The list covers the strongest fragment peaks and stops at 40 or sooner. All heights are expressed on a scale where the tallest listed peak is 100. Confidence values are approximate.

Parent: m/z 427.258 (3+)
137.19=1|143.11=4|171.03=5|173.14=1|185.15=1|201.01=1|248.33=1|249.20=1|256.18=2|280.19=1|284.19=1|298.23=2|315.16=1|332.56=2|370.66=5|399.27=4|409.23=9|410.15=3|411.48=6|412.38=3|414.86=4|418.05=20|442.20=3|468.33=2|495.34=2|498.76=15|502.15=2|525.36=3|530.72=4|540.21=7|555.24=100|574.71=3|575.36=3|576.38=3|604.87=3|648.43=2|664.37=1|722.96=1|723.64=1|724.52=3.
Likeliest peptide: AVIIATGAEYK[Label:13C(6)15N(2)]K[Label:13C(6)15N(2)] [probable]
PTMs: a heavy SILAC label on K11 and a heavy SILAC label on K12
Theoretical neutral mass: 1278.7518 Da
Matched intensity: 56%
Bonds covered: 6 of 11
From protein: Thioredoxin reductase (trxB, P66010)
Position in protein: 106-117
Measured neutral mass: 1278.752 Da
Order not shown by the fragments: T6-Y10
Annotated peaks: y(10)++ at 555.24, y(9)++ at 498.76, b(2) at 171.03, a(2) at 143.11, y(8)++ at 442.20, y(11)++ at 604.87, b(5) at 468.33, b(10)++ at 495.34

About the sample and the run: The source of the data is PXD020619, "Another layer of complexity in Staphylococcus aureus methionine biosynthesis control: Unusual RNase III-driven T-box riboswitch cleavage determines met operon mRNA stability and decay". Organism: Staphylococcus aureus subsp. aureus str. Newman. Conditions of this sample: strain: Newman; material: cells; medium: chemically defined medium without methionine; treatment: methionine addition after methionine deprivation; dose: 10 mM methionine. The sample was digested using trypsin. Fragment tolerance: 0.5 m/z.